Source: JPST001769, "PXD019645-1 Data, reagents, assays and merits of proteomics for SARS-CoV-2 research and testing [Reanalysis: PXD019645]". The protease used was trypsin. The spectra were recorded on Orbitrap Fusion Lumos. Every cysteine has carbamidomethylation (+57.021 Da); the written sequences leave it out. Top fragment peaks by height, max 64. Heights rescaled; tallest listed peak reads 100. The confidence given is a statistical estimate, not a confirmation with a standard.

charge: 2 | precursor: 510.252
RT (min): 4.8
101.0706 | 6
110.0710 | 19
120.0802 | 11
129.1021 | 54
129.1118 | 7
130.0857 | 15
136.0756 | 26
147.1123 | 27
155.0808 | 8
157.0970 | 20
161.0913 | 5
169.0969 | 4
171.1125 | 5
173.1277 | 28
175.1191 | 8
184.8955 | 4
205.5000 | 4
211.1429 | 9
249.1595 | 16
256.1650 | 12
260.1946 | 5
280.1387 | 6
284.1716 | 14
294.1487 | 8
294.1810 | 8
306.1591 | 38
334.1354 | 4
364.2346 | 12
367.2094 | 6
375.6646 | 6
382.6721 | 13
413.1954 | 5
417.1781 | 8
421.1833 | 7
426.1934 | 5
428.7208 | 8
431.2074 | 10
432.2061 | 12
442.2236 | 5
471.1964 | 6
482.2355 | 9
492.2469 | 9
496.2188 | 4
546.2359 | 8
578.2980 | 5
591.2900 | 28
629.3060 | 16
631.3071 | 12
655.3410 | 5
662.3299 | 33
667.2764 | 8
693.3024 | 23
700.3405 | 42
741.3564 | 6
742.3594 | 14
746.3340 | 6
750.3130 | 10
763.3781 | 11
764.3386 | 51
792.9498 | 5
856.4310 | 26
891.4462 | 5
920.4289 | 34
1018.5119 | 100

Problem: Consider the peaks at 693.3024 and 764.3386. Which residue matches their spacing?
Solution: For a gap of 71.0362, the match is alanine (A), with residue mass 71.0371.

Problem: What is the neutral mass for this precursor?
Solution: 1018.489 Da = 2 × (m/z − 1.00728).

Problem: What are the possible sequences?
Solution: VGVAFDHM[+15.9949]K - almost certain

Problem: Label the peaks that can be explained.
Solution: 110.0710 [imm. H]; 120.0802 [imm. F]; 129.1021 [a2]; 130.0857 [y1-NH3]; 147.1123 [y1]; 157.0970 [b2]; 256.1650 [b3]; 294.1487 [y2]; 367.2094 [y3-CH4SO]; 382.6721 [y6(2+)]; 413.1954 [y3-H2O]; 431.2074 [y3]; 432.2061 [y7(2+)]; 471.1964 [internal AFDH]; 482.2355 [y4-CH4SO]; 546.2359 [y4]; 629.3060 [y5-CH4SO]; 693.3024 [y5]; 700.3405 [y6-CH4SO]; 746.3340 [y6-H2O]; 764.3386 [y6]; 856.4310 [y8-CH4SO]; 920.4289 [y8]